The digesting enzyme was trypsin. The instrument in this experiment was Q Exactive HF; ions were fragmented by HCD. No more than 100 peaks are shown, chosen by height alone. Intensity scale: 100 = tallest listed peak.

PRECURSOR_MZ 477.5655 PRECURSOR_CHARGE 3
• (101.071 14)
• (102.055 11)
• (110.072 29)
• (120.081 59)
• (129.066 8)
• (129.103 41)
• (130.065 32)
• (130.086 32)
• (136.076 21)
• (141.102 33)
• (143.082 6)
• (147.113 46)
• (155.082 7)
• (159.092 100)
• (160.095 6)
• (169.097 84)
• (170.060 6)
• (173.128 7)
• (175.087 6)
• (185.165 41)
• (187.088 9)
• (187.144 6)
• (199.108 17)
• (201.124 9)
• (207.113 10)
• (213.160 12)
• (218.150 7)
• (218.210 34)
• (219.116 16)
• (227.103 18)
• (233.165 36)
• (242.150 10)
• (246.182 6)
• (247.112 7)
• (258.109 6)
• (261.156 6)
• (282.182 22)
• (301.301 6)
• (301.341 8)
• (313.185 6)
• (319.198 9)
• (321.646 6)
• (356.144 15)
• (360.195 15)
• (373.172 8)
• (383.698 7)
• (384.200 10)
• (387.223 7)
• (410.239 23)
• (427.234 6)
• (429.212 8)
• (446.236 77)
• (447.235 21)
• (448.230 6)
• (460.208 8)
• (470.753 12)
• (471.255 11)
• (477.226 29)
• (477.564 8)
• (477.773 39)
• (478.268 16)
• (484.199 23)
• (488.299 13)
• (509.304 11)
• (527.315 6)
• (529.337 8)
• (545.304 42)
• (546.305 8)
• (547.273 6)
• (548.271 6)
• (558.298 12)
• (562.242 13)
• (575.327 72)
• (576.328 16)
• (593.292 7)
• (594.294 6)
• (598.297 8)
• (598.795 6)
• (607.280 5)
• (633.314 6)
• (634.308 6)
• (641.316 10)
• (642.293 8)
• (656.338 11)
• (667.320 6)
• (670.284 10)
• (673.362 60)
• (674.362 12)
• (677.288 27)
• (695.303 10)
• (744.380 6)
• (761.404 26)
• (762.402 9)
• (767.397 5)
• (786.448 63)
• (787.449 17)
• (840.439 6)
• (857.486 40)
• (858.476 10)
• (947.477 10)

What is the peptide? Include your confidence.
{"PEEQWWSARNK": "firm"}

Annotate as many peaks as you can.
imm Q	101.071
imm E	102.055
y1-H2O	129.103
y1-NH3	130.086
y1	147.113
imm W	159.092
imm W M+1	160.095
a2	199.108
b2	227.103
y2	261.156
b3	356.144
precursor+++	477.564
b4	484.199
y4	488.299
y5-NH3	558.298
y5	575.327
y5 M+1	576.328
a5	642.293
y10++	667.320
b5	670.284
y6-NH3	744.380
y6	761.404
y6 M+1	762.402
y7	947.477